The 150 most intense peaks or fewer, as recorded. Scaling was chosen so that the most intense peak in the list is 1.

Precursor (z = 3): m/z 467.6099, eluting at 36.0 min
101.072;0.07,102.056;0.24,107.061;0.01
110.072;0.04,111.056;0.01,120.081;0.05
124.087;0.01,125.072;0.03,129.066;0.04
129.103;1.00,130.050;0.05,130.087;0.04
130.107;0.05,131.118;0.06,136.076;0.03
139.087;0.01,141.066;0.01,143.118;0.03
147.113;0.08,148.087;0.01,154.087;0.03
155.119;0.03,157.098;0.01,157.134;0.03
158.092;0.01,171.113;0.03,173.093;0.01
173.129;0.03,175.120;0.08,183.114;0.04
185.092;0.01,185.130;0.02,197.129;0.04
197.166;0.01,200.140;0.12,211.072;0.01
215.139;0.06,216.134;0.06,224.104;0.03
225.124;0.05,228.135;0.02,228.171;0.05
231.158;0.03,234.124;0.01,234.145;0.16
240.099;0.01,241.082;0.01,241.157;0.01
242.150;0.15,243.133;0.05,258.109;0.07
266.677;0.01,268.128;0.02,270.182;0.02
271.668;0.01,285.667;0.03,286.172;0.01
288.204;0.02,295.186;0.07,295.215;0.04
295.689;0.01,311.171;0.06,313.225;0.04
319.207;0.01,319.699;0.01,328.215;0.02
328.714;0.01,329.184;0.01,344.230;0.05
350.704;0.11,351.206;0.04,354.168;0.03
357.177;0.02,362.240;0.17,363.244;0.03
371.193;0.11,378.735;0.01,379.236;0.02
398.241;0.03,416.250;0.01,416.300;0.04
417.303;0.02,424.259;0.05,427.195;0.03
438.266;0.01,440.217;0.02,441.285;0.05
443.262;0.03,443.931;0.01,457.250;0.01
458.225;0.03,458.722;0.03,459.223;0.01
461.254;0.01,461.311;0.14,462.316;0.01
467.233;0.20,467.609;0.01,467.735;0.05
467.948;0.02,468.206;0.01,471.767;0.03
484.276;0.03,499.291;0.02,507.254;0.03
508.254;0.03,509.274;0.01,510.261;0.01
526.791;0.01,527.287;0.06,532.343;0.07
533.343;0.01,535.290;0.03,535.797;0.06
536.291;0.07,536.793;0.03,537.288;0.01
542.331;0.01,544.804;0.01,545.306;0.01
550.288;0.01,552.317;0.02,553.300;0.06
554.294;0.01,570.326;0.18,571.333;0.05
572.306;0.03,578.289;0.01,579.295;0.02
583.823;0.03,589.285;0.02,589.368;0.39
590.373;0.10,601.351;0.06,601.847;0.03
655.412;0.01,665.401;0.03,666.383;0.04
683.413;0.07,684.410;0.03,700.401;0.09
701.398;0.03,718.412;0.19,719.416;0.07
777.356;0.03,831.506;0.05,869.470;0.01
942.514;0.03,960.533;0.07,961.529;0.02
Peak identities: 147.113: y1; 234.145: y2; 362.240: y3; 461.311: y4; 231.158: y4²⁺; 532.343: y5; 266.677: y5²⁺; 589.368: y6; 295.186: y6²⁺; 718.412: y7; 831.506: y8; 416.250: y8²⁺; 960.533: y9; 544.804: y10²⁺; 601.351: y11²⁺; 665.401: y12²⁺; 443.931: y12³⁺; 200.140: b2; 313.225: b3; 441.285: b4; 570.326: b5; 285.667: b5²⁺; 683.413: b6; 869.470: b8; 129.103: y1-H2O; 130.087: y1-NH3; 216.134: y2-H2O; 344.230: y3-H2O; 700.401: y7-H2O; 350.704: y7-H2O²⁺; 471.767: y9-H2O²⁺; 535.797: y10-H2O²⁺; 536.291: y10-NH3²⁺; 183.114: b2-NH3; 295.215: b3-H2O; 424.259: b4-NH3; 552.317: b5-H2O; 553.300: b5-NH3; 666.383: b6-NH3; 542.331: a5; 655.412: a6; 467.609: precursor³⁺; 129.066: internal GA; 143.118: internal AV-CO; 171.113: internal AV; 215.139: internal EL-CO; 225.124: internal EL-H2O; 228.135: internal GAV; 228.171: internal VK; 240.099: internal QE-H2O; 242.150: internal LQ; 243.133: internal EL; 258.109: internal QE; 357.177: internal EGAV; 371.193: internal LQE; 484.276: internal LQEL; 499.291: internal KLQE; 101.072: immonium Q; 102.056: immonium E; 130.107: y1-H2O isotope; 286.172: b5²⁺ isotope; 295.689: y6²⁺ isotope; 351.206: y7-H2O²⁺ isotope; 363.244: y3 isotope; 462.316: y4 isotope; 533.343: y5 isotope; 536.793: y10-NH3²⁺ isotope; 545.306: y10²⁺ isotope; 571.333: b5 isotope; 590.373: y6 isotope; 601.847: y11²⁺ isotope; 684.410: b6 isotope; 701.398: y7-H2O isotope; 719.416: y7 isotope; 961.529: y9 isotope
Proposed peptide: AKLQELEGAVKSK
Confidence: very strong, 99%
Molecular formula: C61H109N17O20; Mass error: +3.1 ppm; Explained intensity: 74%; Observed mass: 1399.808 Da; Order taken from the database: none

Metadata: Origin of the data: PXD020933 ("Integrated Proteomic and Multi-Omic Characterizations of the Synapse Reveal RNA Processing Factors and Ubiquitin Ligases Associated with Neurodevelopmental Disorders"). Species in the dataset: Homo sapiens and Mus musculus. Proteins were cut into peptides with trypsin. The instrument in this experiment was Q Exactive; ions were fragmented by HCD.